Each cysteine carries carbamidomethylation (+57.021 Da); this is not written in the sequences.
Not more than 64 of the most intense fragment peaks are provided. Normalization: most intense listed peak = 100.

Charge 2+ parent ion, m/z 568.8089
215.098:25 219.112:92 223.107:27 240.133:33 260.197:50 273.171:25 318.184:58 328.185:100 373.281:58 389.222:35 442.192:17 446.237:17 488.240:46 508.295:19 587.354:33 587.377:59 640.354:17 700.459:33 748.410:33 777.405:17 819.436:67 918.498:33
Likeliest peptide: AFVAFIPTDR [highly likely]
Mods: none
Chemical formula: C54H81N13O14
Calculated monoisotopic mass: 1135.6026 Da
Error: +0.6 ppm
Protein: Leucine-rich repeat-containing protein 10 (Lrrc10, Q8K3W2)
Protein positions: 7-16
Species: Mus musculus
Neutral mass: 1135.603 Da
Order taken from the database: A1-F2, F5-I6, P7-R10
Interpreted peaks:
b2 219.112
b3 318.184
b4 389.222
y4 488.240
y6 748.410
y7 819.436
y8 918.498

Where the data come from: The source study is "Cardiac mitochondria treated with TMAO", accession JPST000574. Taxon: Mus musculus. Cardiac mitochondrial fractions; SDS-PAGE lanes cut into 7 sections, in-gel trypsin digestion; nano-LC (ChromeXP C18 chip, trap and elute, 40 min gradient) coupled to TripleTOF 5600+ via nano-ESI, duplicate injections. Sample conditions: run type: fraction series; material: cardiac mitochondria; extract: SDS-PAGE in-gel tryptic digest. Peptides were produced with trypsin as the protease. Note that the instrument was TripleTOF 5600.